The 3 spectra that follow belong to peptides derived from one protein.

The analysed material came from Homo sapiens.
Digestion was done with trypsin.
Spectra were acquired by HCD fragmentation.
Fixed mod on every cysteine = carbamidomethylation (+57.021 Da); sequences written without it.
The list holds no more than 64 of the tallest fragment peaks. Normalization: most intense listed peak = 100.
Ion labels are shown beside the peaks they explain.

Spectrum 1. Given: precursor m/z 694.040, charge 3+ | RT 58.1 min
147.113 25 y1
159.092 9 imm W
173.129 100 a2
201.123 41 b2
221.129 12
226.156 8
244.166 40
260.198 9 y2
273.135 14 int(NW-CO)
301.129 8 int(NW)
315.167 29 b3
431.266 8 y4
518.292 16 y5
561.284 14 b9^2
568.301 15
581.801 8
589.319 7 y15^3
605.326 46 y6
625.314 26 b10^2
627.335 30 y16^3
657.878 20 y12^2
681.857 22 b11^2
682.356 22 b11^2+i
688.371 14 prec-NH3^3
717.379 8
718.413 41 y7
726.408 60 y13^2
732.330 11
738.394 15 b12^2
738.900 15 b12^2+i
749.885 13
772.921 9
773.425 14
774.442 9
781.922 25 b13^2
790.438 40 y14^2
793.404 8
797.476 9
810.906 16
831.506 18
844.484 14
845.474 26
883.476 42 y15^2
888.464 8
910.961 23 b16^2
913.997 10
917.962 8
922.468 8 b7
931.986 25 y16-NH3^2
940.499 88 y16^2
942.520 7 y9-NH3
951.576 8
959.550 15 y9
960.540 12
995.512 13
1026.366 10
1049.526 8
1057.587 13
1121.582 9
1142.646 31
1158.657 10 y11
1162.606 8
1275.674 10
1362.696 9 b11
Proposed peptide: TVNWQHRAQQLLSSGNLK
Match confidence: almost certain

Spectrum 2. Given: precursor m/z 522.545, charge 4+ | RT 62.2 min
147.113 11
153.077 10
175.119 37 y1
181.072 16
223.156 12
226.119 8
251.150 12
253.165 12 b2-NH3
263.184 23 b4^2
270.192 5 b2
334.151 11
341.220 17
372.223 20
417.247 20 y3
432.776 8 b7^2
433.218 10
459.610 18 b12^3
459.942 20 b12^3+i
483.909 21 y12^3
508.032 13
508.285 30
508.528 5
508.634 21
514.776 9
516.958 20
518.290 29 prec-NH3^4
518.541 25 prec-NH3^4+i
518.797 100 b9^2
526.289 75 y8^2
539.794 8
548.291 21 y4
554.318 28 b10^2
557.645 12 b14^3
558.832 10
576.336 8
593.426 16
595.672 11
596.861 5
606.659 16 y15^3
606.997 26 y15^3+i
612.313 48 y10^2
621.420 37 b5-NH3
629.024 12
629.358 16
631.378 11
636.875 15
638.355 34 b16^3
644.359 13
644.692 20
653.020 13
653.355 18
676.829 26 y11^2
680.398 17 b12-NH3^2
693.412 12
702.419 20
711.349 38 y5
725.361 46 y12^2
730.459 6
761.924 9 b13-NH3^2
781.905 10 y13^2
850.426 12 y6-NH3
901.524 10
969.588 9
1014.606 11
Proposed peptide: IRVRLPEGDALRYMIER
Match confidence: almost certain

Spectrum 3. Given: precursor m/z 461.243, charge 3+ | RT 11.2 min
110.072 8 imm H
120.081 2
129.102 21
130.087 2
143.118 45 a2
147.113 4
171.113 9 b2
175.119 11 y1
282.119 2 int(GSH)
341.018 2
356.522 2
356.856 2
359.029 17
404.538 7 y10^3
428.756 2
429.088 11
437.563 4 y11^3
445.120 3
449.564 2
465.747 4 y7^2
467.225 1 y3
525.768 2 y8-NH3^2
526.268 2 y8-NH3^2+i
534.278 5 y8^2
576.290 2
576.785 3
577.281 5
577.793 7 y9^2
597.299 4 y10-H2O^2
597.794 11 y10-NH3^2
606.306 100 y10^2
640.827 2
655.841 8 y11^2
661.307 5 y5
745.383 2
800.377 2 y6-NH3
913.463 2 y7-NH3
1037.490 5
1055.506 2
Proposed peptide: AVGSHIRGHYER
Match confidence: almost certain

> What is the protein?
Lysine-specific demethylase 5B (KDM5B, Q9UGL1).